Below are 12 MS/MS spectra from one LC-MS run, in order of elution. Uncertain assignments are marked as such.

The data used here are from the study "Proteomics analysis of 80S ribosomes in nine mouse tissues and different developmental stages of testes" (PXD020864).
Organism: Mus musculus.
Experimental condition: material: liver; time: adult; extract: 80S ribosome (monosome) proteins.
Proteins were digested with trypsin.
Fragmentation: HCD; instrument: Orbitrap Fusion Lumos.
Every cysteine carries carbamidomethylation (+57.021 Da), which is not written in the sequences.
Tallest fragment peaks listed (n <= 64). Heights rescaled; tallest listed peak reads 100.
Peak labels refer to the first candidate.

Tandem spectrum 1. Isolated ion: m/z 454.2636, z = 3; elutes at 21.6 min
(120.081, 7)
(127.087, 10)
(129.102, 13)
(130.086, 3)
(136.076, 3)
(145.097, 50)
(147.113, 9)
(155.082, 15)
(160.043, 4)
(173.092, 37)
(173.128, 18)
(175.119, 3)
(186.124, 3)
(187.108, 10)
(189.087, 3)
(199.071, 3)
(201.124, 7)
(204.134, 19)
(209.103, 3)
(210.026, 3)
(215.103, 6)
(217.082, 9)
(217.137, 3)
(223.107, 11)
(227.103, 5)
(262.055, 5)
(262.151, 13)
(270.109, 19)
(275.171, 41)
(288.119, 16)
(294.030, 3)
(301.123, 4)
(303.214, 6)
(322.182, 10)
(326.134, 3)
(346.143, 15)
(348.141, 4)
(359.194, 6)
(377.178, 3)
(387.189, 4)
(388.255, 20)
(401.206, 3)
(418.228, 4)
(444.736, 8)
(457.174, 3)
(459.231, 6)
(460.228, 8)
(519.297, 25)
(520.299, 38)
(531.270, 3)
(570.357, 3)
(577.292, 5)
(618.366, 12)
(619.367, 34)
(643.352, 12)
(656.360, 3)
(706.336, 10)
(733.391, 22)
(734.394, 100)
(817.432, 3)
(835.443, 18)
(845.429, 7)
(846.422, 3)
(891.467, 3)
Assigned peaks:
  175.119 y1
  303.214 y2
  643.352 y5
  322.182 y5^2+
  891.467 y7
  570.357 b6
  120.081 imm. F
Shortlist:
1) KAIGVTFPQDKR as its M+1 isotope	possible

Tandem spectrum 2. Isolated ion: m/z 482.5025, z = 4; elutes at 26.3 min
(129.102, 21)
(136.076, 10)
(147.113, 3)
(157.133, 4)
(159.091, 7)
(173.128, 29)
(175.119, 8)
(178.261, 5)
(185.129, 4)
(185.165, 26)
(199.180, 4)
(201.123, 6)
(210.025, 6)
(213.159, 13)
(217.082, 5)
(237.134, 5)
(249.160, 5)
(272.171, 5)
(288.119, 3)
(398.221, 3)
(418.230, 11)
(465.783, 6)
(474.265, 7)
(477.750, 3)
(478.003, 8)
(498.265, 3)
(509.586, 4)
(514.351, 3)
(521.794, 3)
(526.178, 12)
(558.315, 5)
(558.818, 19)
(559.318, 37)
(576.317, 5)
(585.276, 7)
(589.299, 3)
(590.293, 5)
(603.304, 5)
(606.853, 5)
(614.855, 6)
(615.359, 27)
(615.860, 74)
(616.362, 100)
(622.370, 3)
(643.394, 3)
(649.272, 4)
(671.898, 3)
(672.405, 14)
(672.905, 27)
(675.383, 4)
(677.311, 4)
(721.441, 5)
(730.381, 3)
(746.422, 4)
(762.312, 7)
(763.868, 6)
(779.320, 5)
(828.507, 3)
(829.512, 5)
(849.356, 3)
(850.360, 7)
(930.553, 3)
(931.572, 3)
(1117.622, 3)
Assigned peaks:
  147.113 y1
  474.265 y5
  603.304 y6
  589.299 y10^2+
  763.868 y13^2+
  509.586 y13^3+
  249.160 b5^2+
  129.102 y1-H2O
  616.362 b6-H2O
  477.750 p-H2O^4+
  478.003 p-NH3^4+
  136.076 imm. Y
  159.091 imm. W
Shortlist:
1) GTLKPHDYPKWEGGVNK as its M+1 isotope	possible

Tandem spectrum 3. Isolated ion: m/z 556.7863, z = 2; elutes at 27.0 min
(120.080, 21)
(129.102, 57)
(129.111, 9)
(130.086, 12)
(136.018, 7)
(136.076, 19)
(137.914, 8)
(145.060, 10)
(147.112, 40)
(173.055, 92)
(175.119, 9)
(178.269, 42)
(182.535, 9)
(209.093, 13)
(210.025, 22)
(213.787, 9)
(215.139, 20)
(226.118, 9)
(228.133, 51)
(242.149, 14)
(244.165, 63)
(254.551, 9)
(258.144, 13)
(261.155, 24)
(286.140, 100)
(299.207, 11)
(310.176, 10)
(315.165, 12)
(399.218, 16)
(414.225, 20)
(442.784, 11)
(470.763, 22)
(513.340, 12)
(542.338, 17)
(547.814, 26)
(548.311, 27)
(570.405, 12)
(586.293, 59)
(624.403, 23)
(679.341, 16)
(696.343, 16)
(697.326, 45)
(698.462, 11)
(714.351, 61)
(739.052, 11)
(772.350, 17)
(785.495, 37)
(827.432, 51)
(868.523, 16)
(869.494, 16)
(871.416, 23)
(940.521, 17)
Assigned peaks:
  147.112 y1
  261.155 y2
  586.293 y5
  714.351 y6
  827.432 y7
  414.225 y7^2+
  940.521 y8
  470.763 y8^2+
  173.055 b1
  286.140 b2
  129.102 y1-H2O
  130.086 y1-NH3
  696.343 y6-H2O
  697.326 y6-NH3
  145.060 a1
  258.144 a2
  242.149 int LQ
Shortlist:
1) [+43.0058]-ELLQSTHNK	probable
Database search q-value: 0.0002
Residues whose order the peaks leave open: S5-H7

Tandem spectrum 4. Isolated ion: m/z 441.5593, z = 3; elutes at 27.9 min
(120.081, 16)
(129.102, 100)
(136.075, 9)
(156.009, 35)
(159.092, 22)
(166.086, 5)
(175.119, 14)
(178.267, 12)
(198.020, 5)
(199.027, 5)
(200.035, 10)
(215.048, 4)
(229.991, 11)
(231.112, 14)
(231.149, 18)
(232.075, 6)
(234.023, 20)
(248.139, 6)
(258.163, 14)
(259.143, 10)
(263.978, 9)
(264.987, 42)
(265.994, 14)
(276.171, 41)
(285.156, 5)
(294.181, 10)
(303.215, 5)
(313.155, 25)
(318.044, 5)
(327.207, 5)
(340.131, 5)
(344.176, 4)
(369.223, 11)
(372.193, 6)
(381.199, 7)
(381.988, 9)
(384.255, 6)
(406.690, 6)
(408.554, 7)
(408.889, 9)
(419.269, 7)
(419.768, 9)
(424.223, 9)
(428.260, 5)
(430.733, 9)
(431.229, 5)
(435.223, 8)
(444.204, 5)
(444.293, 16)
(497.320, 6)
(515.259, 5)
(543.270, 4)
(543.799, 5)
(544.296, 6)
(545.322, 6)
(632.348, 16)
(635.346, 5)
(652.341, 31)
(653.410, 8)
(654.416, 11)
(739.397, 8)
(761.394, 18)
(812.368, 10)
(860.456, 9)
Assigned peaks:
  175.119 y1
  303.215 y2
  632.348 y5
  761.394 y6
  381.199 y6^2+
  860.456 y7
  430.733 y7^2+
  372.193 y6-H2O^2+
  515.259 y8-NH3^2+
  444.204 b3-H2O
  543.270 b4-H2O
  248.139 a2
  435.223 p-H2O^3+
  120.081 imm. F
  159.092 imm. W
Shortlist:
1) QFWVESNQKR as its M+1 isotope	confident
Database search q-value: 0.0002
Residues whose order the peaks leave open: Q1-W3, S6-Q8

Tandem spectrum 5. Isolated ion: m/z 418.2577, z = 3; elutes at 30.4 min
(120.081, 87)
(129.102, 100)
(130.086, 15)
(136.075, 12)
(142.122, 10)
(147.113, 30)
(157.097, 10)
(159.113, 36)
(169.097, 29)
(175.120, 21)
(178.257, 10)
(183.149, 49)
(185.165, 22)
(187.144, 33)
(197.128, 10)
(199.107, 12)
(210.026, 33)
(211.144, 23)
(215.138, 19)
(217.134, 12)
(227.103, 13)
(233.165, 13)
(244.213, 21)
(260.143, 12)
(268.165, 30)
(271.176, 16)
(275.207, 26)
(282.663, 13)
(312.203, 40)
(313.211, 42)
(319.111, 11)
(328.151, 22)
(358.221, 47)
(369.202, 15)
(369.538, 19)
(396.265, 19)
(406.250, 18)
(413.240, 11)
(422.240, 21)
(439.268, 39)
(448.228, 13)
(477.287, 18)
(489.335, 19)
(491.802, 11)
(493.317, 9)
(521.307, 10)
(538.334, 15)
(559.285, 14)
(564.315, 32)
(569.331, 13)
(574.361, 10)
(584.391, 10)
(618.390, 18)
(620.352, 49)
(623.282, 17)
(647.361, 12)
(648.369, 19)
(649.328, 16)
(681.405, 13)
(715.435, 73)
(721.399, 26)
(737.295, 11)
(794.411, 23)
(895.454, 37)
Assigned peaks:
  147.113 y1
  275.207 y2
  489.335 y4
  715.435 y6
  358.221 y6^2+
  491.802 y9^2+
  271.176 b2
  439.268 b4
  538.334 b5
  129.102 y1-H2O
  130.086 y1-NH3
  422.240 b4-NH3
  521.307 b5-NH3
  268.165 int VPA
  328.151 int PET
  569.331 int PETLK
Shortlist:
1) K[+43.0058]VPAVPETLKK	possible
2) [+43.0058]-KVPAVPETLKK	unlikely

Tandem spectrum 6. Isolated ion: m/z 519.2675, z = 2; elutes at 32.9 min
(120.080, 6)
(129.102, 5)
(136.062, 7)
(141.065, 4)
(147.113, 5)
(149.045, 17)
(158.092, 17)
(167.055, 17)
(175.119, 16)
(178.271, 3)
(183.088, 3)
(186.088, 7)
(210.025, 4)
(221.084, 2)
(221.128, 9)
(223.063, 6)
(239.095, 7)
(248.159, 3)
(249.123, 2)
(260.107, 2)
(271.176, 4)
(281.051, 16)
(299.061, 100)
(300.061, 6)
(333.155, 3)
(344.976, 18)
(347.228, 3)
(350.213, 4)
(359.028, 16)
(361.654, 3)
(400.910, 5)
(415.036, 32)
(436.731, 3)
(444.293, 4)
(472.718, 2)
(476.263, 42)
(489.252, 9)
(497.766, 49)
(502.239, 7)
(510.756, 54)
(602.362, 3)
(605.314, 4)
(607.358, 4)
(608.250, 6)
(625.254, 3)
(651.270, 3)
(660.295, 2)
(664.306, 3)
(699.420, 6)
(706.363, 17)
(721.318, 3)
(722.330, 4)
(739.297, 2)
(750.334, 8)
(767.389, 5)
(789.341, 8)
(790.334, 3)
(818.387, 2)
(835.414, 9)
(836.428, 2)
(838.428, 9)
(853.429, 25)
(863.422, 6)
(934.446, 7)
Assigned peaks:
  175.119 y1
  444.293 y4
  607.358 y5
  767.389 y6
  838.428 y7
  651.270 b5
  750.334 b6
  863.422 b7
  158.092 y1-NH3
  271.176 y2-NH3
  510.756 p-NH3^2+
Shortlist:
1) [+43.0058]-RACYGVLR	likely

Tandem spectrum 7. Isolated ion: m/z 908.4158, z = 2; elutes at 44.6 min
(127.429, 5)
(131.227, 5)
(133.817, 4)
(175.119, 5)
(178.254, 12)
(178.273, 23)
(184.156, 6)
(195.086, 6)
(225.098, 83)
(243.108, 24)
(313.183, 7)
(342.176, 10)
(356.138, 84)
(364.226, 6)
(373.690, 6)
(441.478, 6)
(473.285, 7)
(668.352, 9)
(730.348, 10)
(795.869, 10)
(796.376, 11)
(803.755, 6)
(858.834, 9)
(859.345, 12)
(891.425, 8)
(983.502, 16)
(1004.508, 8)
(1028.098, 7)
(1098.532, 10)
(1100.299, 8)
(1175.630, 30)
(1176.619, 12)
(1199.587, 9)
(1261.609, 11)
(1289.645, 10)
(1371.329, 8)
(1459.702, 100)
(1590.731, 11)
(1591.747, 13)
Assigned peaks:
  175.119 y1
  668.352 y5
  983.502 y8
  1098.532 y9
  1199.587 y10
  1459.702 y12
  730.348 y12^2+
  1590.731 y13
  795.869 y13^2+
  225.098 b2
  356.138 b3
  796.376 y13^2+ isotope
  1591.747 y13 isotope
Shortlist:
1) SHMPYTDAMIHEVQR as its M+1 isotope	confident
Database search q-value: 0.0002
Residues whose order the peaks leave open: S1-H2, P4-Y5, A8-I10, H11-Q14

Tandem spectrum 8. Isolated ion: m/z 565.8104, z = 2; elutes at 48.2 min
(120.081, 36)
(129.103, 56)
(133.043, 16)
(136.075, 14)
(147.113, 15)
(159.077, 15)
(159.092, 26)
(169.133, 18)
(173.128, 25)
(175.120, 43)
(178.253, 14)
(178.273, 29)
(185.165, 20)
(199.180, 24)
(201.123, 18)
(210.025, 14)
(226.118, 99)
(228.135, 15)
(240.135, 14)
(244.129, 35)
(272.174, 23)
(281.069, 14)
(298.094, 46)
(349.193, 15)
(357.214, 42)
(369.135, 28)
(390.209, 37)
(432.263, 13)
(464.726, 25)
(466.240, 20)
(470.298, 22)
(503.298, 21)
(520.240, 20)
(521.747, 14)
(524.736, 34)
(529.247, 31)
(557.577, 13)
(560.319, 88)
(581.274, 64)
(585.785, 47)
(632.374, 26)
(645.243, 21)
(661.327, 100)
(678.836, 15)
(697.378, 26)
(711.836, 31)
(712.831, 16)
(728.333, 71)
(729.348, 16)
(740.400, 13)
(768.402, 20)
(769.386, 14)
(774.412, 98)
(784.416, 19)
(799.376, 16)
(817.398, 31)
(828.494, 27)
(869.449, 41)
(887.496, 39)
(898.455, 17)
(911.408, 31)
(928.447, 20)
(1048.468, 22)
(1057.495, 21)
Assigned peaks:
  175.120 y1
  661.327 y5
  774.412 y6
  887.496 y7
  244.129 b2
  357.214 b3
  470.298 b4
  226.118 b2-H2O
Shortlist:
1) [+43.0058]-TVIITQEQR	probable
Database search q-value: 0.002
Residues whose order the peaks leave open: T1-V2, T5-Q8

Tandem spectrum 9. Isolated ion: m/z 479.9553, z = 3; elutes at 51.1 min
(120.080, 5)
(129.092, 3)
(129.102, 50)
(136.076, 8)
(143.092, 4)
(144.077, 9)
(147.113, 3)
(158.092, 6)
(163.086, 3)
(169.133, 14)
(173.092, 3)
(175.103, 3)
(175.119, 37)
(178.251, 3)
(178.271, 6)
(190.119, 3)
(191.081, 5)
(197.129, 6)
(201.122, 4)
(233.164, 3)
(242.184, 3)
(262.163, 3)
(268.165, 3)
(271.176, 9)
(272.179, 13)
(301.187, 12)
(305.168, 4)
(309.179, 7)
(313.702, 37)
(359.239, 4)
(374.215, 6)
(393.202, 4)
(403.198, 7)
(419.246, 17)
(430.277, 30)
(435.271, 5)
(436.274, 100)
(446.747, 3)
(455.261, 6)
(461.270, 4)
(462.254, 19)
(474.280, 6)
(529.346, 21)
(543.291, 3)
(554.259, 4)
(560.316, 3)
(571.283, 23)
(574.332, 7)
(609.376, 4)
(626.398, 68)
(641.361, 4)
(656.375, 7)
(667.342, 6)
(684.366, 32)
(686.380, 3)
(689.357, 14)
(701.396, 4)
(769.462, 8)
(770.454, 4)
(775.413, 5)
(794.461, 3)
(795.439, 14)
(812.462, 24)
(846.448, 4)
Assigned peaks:
  175.119 y1
  359.239 y3
  430.277 y4
  529.346 y5
  626.398 y6
  313.702 y6^2+
  571.283 b4
  684.366 b5
  812.462 b6
  455.261 b7^2+
  158.092 y1-NH3
  609.376 y6-NH3
  554.259 b4-NH3
  667.342 b5-NH3
  795.439 b6-NH3
  446.747 b7-NH3^2+
  129.102 a1
  543.291 a4
  656.375 a5
  474.280 p-NH3^3+
  169.133 int PV-CO
  197.129 int PV
  242.184 int LK
  268.165 int PVA
Shortlist:
1) [+43.0058]-LREELKPVALAR	probable
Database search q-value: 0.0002
Residues whose order the peaks leave open: L1-E4, L10-A11

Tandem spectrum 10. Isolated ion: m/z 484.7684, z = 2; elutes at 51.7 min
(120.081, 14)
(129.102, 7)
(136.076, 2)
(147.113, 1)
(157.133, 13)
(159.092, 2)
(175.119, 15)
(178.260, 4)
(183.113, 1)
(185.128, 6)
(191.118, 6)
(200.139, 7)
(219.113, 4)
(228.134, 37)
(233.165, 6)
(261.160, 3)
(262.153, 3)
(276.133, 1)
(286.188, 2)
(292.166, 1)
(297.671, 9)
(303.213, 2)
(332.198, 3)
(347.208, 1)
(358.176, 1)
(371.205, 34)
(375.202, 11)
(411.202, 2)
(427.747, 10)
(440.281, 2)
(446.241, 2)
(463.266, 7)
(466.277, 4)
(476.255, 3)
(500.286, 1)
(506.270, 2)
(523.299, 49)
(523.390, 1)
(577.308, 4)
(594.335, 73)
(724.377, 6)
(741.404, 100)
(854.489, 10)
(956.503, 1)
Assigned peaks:
  175.119 y1
  303.213 y2
  466.277 y3
  523.299 y4
  262.153 y4^2+
  594.335 y5
  297.671 y5^2+
  741.404 y6
  371.205 y6^2+
  854.489 y7
  427.747 y7^2+
  228.134 b2
  375.202 b3
  446.241 b4
  286.188 y2-NH3
  506.270 y4-NH3
  577.308 y5-NH3
  724.377 y6-NH3
  200.139 a2
  347.208 a3
  476.255 p-NH3^2+
  191.118 int FA-CO
  219.113 int FA
  233.165 int IF-CO
  261.160 int IF
  276.133 int FAG
  292.166 int YK
  332.198 int IFA
  120.081 imm. F
  136.076 imm. Y
Shortlist:
1) [+43.0058]-AIFAGYKR	probable
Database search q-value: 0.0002
Residues whose order the peaks leave open: none

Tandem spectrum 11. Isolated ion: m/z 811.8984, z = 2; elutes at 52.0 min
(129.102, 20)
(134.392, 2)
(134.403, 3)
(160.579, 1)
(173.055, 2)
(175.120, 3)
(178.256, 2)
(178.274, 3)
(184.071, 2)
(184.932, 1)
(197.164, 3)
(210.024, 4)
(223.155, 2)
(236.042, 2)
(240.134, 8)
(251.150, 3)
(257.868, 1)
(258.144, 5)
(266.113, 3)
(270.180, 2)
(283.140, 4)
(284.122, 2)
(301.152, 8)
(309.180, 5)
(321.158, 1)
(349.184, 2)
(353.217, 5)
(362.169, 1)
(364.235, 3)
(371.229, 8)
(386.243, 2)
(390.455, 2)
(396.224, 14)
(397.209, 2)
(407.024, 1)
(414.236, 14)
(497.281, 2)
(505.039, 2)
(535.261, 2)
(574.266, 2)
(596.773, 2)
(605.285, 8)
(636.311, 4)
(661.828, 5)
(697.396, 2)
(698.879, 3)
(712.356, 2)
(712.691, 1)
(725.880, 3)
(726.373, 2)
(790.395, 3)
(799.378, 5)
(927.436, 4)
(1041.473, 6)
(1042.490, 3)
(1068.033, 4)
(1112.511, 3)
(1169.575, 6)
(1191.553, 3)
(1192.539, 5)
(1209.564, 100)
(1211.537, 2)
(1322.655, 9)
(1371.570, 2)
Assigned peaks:
  175.120 y1
  349.184 y3
  535.261 y4
  636.311 y5
  799.378 y6
  927.436 y7
  1041.473 y8
  1112.511 y9
  1209.564 y10
  605.285 y10^2+
  1322.655 y11
  661.828 y11^2+
  725.880 y12^2+
  173.055 b1
  301.152 b2
  414.236 b3
  1191.553 y10-H2O
  1192.539 y10-NH3
  596.773 y10-NH3^2+
  283.140 b2-H2O
  284.122 b2-NH3
  396.224 b3-H2O
  397.209 b3-NH3
  386.243 a3
  574.266 int PANQY
Shortlist:
1) [+43.0058]-EKLPANQYTWSSR	probable
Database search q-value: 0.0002
Residues whose order the peaks leave open: none

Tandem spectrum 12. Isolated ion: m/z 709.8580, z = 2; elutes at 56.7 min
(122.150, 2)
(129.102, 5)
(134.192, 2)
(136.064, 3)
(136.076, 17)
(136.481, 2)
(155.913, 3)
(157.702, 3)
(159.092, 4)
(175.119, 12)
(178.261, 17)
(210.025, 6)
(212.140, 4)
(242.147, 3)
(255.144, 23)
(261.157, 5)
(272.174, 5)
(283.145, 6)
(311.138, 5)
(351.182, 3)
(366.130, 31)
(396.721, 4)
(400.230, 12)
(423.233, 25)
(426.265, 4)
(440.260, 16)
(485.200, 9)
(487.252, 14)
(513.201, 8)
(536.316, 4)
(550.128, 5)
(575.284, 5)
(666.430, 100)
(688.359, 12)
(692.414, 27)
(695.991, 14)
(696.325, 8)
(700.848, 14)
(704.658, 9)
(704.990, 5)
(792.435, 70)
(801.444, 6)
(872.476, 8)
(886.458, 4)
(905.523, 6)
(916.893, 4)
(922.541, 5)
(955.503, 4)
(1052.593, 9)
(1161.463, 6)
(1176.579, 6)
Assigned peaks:
  175.119 y1
  792.435 y7
  396.721 y7^2+
  905.523 y8
  1052.593 y9
  366.130 b3
  513.201 b4
  485.200 a4
  700.848 p-NH3^2+
  136.076 imm. Y
Shortlist:
1) SDYFIPFSTGKR as its M+1 isotope	possible